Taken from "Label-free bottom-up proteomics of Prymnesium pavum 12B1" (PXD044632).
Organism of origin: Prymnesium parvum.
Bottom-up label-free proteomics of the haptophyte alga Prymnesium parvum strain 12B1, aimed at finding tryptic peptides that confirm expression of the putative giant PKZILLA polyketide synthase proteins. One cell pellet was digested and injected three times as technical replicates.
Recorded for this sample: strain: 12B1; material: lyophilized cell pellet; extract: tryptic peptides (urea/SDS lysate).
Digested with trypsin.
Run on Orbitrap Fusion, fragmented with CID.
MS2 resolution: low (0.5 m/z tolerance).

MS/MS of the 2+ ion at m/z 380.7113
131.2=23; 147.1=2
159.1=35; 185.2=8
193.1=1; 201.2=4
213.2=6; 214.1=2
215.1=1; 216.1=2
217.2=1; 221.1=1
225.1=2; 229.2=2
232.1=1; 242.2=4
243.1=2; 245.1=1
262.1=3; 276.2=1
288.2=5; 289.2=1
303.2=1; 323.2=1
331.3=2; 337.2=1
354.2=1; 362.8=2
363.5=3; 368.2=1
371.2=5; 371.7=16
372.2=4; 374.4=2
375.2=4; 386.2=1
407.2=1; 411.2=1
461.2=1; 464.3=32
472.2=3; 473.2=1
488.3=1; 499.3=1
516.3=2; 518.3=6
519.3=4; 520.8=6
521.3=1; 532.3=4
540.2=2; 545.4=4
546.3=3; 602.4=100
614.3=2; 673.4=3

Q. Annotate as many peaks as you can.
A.
m/z 131.2: a2
m/z 159.1: b2
m/z 216.1: b3
m/z 262.1: y2
m/z 371.7: p-H2O++
m/z 375.2: y3
m/z 545.4: y5
m/z 602.4: y6
m/z 673.4: y7

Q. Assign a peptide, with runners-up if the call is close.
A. {"SAGGLIDK": "confident, 99%"}

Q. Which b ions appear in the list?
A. b2 and b3.